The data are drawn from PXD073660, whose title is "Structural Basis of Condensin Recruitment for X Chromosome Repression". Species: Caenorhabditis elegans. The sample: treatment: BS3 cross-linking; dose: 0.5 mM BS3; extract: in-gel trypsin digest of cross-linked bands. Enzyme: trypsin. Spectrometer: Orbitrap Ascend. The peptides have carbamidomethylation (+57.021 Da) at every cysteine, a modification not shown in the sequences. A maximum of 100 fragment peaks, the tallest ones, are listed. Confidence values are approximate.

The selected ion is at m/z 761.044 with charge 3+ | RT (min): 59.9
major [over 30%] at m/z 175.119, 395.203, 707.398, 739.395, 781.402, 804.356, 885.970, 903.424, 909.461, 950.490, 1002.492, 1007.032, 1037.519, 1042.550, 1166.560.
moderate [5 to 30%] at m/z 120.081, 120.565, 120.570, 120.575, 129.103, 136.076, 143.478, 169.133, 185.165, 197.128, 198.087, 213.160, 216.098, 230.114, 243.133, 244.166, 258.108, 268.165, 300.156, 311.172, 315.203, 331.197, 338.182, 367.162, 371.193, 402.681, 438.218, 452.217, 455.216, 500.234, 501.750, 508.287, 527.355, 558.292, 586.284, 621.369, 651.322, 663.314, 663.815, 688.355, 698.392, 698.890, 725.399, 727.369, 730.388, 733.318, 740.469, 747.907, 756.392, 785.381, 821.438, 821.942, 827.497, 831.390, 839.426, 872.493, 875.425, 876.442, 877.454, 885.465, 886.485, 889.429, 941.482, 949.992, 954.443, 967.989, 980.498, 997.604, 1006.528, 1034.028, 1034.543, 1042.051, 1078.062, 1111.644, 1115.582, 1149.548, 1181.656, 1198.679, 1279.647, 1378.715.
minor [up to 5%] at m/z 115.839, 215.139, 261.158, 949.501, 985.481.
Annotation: nothing assigned
Candidates, best first: no peptide assigned
Precursor neutral mass: 2280.110 Da